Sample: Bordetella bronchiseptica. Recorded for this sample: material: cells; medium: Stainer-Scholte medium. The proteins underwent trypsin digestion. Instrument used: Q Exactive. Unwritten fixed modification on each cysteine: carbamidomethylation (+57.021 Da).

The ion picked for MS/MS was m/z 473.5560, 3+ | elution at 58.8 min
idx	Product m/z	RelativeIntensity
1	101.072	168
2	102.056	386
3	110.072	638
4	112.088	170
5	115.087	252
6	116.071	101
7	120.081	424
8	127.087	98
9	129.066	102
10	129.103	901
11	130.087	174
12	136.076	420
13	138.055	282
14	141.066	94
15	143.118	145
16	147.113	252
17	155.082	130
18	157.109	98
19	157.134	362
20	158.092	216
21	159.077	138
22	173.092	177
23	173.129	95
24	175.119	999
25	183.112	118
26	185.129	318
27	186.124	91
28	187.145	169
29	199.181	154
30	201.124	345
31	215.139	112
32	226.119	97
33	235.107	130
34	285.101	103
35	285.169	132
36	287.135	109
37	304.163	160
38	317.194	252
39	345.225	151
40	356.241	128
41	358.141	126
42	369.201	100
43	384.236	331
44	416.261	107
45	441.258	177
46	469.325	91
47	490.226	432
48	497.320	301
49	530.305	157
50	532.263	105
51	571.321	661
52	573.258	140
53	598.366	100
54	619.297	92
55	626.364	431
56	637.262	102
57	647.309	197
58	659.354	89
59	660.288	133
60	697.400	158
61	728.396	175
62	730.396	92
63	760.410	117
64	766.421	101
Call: M(ox)HM(ox)GVTAENVAAR, probability 99%
PTMs: oxidation on M1 and oxidation on M3; Elemental formula: C56H95N19O20S2; Error: +1.4 ppm; Intensity explained: 24%; Backbone bonds with an ion: 7 of 12; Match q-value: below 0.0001; Protein's organism: Bordetella bronchiseptica; Precursor neutral mass: 1417.646 Da; Order not fixed by the main ion series: M1-H2, M3-T6
Peak assignments: [(175.119, "y1"), (317.194, "y3"), (416.261, "y4"), (530.305, "y5"), (659.354, "y6"), (730.396, "y7"), (285.101, "b2"), (157.109, "y1-H2O"), (158.092, "y1-NH3"), (102.056, "imm(E)"), (110.072, "imm(H)"), (112.088, "imm(R-NH3)")]